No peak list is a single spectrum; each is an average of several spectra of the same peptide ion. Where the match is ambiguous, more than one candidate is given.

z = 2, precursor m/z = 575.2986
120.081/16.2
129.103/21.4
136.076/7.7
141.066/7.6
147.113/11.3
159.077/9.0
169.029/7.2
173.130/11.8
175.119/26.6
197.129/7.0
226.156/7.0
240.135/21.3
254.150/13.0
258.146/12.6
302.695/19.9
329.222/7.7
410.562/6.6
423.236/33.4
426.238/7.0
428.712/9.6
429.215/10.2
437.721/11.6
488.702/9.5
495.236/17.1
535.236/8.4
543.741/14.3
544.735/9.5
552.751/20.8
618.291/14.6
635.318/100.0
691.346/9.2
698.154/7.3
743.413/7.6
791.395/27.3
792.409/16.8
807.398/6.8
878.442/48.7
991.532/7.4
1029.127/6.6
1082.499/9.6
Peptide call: ASLSGVPDTFR
P(correct): 0.99
Formula: C50H80N14O17 | Explained intensity: 51% | Order not fixed by the main ion series: A1-S2, S4-V6, P7-D8, T9-F10
Annotation: 635.318 y5 | 878.442 y8 | 423.236 y3 | 175.119 y1 | 240.135 int. LSG-H2O | 120.081 Imm-F | 618.291 y5-NH3 | 254.150 b3-H2O | 258.146 int. LSG | 159.077 b2 | 141.066 b2-H2O | 991.532 y9 | 197.129 int. VP

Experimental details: Source organism: Escherichia coli. The method of fragmentation was HCD.